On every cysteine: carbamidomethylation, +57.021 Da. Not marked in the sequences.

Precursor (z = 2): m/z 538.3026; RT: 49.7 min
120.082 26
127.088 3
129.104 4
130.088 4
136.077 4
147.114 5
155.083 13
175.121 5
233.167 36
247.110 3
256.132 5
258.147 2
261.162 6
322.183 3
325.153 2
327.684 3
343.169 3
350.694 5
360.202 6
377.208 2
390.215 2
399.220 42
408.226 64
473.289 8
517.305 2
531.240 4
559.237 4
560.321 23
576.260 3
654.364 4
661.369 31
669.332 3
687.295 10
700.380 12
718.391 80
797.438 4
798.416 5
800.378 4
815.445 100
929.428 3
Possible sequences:
* FLPGTSLNAR [99%]
Modified residues: none
Molecular formula: C48H78N14O14
Error: +7.9 ppm
Intensity explained: 87%
Observed mass: 1074.591 Da
Stretches of unproven order: F1-L2, N8-A9
Fragment ions:
815.445: y8
718.391: y7
408.226: y8(2+)
399.220: y8-18(2+)
233.167: a2
661.369: y6
120.082: imm F
560.321: y5
155.083: internal-PG
700.380: y7-18
473.289: y4
360.202: y3
261.162: b2
256.132: internal-PGT
798.416: y8-17
175.121: y1
350.694: y7-18(2+)
797.438: y8-18
127.088: internal-PG-28
322.183: y6-18(2+)

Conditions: The proteins underwent trypsin digestion. The mass spectrometer used was Orbitrap Fusion Lumos, with HCD as the fragmentation method.